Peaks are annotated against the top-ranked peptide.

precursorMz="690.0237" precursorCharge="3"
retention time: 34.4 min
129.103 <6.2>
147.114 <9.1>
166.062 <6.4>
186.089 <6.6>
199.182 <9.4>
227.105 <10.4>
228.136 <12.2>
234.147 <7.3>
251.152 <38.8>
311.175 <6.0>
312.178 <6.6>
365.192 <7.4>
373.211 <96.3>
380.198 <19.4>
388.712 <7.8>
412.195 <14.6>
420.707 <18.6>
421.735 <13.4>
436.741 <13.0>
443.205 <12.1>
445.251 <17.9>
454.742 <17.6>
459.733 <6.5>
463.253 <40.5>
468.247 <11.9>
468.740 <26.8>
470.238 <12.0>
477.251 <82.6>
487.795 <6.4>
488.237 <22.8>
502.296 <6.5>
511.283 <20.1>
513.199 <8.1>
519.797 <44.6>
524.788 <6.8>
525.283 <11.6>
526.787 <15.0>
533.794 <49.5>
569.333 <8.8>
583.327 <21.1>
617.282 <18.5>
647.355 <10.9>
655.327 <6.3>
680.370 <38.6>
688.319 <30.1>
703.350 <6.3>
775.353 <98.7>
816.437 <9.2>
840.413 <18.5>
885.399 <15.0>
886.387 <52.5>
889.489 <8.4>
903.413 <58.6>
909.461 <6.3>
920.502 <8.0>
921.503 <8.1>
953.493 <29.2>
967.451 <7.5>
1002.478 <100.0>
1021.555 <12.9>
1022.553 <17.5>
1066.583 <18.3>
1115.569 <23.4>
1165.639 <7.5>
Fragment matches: 147.114 y1+ | 373.211 y3+ | 488.237 y4+ | 617.282 y5+ | 688.319 y6+ | 775.353 y7+ | 903.413 y8+ | 1002.478 y9+ | 1115.569 y10+ | 909.461 y16++ | 251.152 b2+ | 655.327 b5+ | 840.413 b7+ | 420.707 b7++ | 953.493 b8+ | 477.251 b8++ | 1066.583 b9+ | 533.794 b9++ | 1165.639 b10+ | 583.327 b10++ | 647.355 b11++ | 129.103 y1-H2O+ | 885.399 y8-H2O+ | 886.387 y8-NH3+ | 443.205 y8-H2O++ | 412.195 b7-NH3++ | 468.247 b8-H2O++ | 468.740 b8-NH3++ | 524.788 b9-H2O++ | 525.283 b9-NH3++ | 186.089 internal GQ | 227.105 internal PE | 228.136 internal VQ
Suggested sequence: LHKEM(+15.99)GQLIVQSAEDPEK
Estimated confidence: high, 99%
Mods: oxidation on M5 | Elemental formula: C88H146N24O31S | Calculated mass: 2067.0307 Da | Matched intensity: 70% | Bond coverage: 12 of 17 | Neutral mass: 2067.049 Da

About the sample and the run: The specimen is from Homo sapiens. The proteins were cleaved with trypsin. Which fragmentation method? HCD.